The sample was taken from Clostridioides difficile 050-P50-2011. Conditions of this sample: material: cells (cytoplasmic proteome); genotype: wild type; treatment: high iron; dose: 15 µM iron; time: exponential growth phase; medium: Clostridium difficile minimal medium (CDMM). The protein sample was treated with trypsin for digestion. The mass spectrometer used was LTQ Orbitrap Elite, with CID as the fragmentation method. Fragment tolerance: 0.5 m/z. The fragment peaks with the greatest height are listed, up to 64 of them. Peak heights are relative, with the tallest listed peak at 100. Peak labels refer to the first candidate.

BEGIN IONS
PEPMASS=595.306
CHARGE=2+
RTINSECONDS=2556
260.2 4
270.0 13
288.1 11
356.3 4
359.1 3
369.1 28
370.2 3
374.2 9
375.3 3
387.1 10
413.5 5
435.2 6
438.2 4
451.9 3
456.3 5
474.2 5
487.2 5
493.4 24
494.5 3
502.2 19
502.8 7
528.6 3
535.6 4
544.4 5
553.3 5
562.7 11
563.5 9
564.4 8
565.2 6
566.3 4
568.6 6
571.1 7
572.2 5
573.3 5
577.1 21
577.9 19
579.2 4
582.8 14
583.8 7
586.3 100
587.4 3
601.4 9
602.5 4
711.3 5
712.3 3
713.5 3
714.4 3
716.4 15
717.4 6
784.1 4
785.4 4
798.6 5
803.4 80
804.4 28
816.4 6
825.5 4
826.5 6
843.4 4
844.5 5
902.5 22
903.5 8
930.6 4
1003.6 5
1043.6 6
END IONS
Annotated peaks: 270.0 = b3-18; 288.1 = b3; 369.1 = b4-18; 374.2 = y3; 387.1 = b4; 456.3 = b5-18; 474.2 = b5; 487.2 = y4; 493.4 = y10-18^2+; 502.2 = y10^2+; 544.4 = y5; 586.3 = precursor-18^2+; 601.4 = y6; 602.5 = y6 iso1; 716.4 = y7; 717.4 = y7 iso1; 785.4 = y8-18; 803.4 = y8; 804.4 = y8 iso1; 816.4 = b9; 902.5 = y9; 903.5 = y9 iso1; 1003.6 = y10; 1043.6 = b11
Candidate sequences:
1. DATVSDGGLNLK - near certain, 99%
PTMs: none; Elemental formula: C49H84N14O20; Monoisotopic mass: 1188.5986 Da; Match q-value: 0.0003; Precursor neutral mass: 1188.597 Da